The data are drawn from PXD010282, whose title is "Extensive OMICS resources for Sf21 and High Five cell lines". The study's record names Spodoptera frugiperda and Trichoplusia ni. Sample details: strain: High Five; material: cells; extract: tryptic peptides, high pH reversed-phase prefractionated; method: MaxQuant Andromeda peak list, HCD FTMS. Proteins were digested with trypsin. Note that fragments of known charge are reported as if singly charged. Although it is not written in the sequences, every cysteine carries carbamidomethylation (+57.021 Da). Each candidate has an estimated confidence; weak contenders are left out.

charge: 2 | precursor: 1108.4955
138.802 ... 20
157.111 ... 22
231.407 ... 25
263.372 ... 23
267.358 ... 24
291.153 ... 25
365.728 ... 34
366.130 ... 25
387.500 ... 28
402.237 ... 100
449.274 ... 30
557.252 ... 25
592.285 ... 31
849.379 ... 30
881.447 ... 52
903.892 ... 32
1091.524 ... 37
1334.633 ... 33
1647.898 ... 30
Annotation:
402.237: y4
366.130: b3
Best match: YSDM[+15.9949]IEQGVDLTGCQTPSAK
Chance of being right: 60%
Alternative assignments: -